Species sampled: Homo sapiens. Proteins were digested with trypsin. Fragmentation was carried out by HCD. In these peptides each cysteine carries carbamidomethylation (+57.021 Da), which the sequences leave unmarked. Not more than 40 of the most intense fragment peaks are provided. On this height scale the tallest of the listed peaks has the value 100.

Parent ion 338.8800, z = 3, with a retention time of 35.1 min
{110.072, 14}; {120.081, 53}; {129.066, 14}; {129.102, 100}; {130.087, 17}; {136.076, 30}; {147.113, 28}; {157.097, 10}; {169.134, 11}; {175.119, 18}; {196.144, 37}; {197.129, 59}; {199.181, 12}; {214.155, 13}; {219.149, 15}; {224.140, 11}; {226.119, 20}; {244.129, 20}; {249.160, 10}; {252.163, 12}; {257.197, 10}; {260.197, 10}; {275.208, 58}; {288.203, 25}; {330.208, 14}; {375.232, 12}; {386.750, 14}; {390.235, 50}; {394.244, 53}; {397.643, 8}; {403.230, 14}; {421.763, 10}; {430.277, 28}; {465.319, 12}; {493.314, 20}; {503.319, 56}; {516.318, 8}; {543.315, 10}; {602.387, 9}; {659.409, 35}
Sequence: QILGVIDKK at M+1, strong, 90%
Mods: none
Molecular formula: C46H84N12O13
Matched intensity: 55%
Source protein: Caprin-1 (CAPRIN1, Q14444)
Location: 56-64
Measured neutral mass: 1013.618 Da (M+1 peak)
Order not fixed by the main ion series: Q1-I2
Marked peaks: 129.102 -> y1-H2O, 275.208 -> y2, 503.319 -> y4, 394.244 -> b4-H2O, 390.235 -> y3, 659.409 -> y6, 147.113 -> y1, 493.314 -> b5-H2O, 244.129 -> int DK, 130.087 -> y1-NH3, 386.750 -> y7++, 330.208 -> y6++, 214.155 -> a2, 252.163 -> y4++, 224.140 -> b2-H2O, 157.097 -> int GV, 257.197 -> y2-H2O, 602.387 -> y5